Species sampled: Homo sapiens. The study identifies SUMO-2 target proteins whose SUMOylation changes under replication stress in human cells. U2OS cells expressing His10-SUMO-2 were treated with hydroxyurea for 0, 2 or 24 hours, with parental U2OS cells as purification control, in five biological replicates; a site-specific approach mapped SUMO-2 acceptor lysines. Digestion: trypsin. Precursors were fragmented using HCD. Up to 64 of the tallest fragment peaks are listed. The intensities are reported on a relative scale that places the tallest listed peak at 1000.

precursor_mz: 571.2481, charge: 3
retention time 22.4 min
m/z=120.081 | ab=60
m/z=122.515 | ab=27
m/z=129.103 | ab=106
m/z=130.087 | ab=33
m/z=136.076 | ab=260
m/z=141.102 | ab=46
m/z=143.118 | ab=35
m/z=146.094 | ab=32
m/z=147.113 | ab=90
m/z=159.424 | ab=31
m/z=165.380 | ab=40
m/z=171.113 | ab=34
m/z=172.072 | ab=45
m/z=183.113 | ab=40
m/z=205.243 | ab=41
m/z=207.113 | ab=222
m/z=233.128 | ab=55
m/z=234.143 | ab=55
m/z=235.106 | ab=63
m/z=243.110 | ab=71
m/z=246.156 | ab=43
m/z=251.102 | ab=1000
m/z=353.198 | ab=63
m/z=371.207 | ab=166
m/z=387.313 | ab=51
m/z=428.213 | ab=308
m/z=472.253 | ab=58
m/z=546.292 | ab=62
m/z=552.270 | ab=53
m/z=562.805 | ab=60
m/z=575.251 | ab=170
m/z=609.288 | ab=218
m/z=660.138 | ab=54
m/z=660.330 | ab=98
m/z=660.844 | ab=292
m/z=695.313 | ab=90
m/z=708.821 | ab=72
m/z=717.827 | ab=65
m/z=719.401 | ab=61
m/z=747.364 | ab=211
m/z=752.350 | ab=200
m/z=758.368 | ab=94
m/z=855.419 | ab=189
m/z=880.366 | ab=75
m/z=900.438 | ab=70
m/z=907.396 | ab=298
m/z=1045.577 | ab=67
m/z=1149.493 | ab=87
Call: DYNGLNQC(cam)SSTTHSK - 99%
Chemical formula: C68H106N22O28S; Mass error: -2.5 ppm; Explained intensity: 52%; Backbone bonds with an ion: 8 of 14; Neutral mass: 1710.722 Da
Fragment assignments: y1-H2O = 129.103 | y1-NH3 = 130.087 | Imm-Y = 136.076 | internal GL-CO = 143.118 | y1 = 147.113 | internal GL = 171.113 | internal NG = 172.072 | y2 = 234.143 | internal NQ = 243.110 | a2 = 251.102 | y3-H2O = 353.198 | y3 = 371.207 | y4 = 472.253 | y10^2+ = 575.251 | y6 = 660.330 | y13-NH3^2+ = 708.821 | y7 = 747.364 | y8 = 907.396 | y10 = 1149.493